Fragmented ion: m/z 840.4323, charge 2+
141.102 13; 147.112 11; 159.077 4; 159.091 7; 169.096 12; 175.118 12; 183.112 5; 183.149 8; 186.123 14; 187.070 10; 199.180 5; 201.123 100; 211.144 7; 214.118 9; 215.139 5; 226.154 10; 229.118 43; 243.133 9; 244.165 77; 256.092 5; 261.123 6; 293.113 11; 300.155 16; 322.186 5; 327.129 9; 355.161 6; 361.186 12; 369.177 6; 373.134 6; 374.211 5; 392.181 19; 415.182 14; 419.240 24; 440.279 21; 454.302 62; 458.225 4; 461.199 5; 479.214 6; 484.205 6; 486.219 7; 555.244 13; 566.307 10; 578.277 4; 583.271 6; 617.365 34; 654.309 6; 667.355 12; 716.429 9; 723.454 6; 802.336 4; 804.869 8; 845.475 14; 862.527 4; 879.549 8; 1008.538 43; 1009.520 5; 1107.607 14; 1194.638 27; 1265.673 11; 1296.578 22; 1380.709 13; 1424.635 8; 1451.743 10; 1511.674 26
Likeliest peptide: DLADASVYEVYPLPK
Probability: 99%
Modified residues: none | Calculated mass: 1678.8454 Da | Order taken from the database: D1-L2, P12-L13
Peak identities:
- 147.112: y1
- 244.165: y2
- 454.302: y4
- 617.365: y5
- 716.429: y6
- 845.475: y7
- 1008.538: y8
- 1107.607: y9
- 1194.638: y10
- 1265.673: y11
- 1380.709: y12
- 1451.743: y13
- 229.118: b2
- 300.155: b3
- 415.182: b4
- 486.219: b5
- 226.154: y2-18
- 555.244: b6-18
- 654.309: b7-18
- 201.123: a2
- 458.225: a5
- 159.077: int(AS)
- 183.149: int(PL-28)
- 187.070: int(AD)
- 211.144: int(PL)
- 261.123: int(YP)
- 293.113: int(YE)
- 392.181: int(VYE)
- 479.214: int(SVYE)

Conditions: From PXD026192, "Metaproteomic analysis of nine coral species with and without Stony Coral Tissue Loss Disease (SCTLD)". Sample conditions: organism: Dichocoenia stokesii; material: coral nubbin (tissue with skeleton). Digestion: trypsin. Run on Orbitrap Fusion Lumos.